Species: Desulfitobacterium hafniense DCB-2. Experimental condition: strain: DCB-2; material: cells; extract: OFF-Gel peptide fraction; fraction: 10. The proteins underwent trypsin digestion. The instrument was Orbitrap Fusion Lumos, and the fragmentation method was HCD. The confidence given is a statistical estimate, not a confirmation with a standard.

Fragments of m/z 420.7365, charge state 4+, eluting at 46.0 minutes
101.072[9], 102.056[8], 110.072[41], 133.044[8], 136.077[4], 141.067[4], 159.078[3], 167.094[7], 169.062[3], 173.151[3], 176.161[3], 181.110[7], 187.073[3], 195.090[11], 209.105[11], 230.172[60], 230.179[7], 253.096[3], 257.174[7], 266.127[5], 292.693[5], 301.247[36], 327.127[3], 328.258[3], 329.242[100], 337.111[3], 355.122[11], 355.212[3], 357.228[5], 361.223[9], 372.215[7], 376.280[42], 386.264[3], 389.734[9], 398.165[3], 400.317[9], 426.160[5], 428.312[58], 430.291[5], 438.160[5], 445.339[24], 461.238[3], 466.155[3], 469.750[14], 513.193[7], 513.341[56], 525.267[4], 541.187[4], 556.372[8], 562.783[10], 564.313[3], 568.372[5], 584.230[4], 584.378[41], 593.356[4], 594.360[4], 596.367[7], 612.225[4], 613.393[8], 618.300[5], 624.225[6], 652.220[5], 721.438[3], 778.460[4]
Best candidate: (tmt)-VVQGEC(cam)GHAHK(tmt) (prob. 0.99)
Mods: a TMT 6/10/11-plex tag on the N-terminus, carbamidomethylation on C6 and a TMT 6/10/11-plex tag on K11
Formula: C66[13C]8H120N20[15N]2O20S
Calculated monoisotopic mass: 1678.8979 Da
Explained intensity: 82%
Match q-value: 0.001
From protein: 4Fe-4S ferredoxin (Dhaf_0249, B8G0P8)
Residues: 340-350
Species: Desulfitobacterium hafniense
Observed mass: 1678.917 Da
Interpreted peaks:
ion	m/z
imm. Q	101.072
imm. E	102.056
imm. H	110.072
imm. C(cam)	133.044
internal GE-CO	159.078
internal GH-CO	167.094
internal GE-H2O	169.062
internal HA-CO	181.110
internal GE	187.073
internal GH	195.090
internal HA	209.105
cleaved tag	230.172
y_2++	257.174
internal GHA	266.127
y_3++	292.693
a_1	301.247
b_1	329.242
internal C(cam)GH	355.122
y_4++	361.223
y_1	376.280
y_5++	389.734
a_2	400.317
internal C(cam)GHA	426.160
b_2	428.312
y_6-NH3++	461.238
y_6++	469.750
y_2	513.341
y_7-H2O++	525.267
b_3	556.372
y_8++	562.783
y_3	584.378
b_4-NH3	596.367
b_4	613.393
y_9-NH3++	618.300
y_4	721.438
y_5	778.460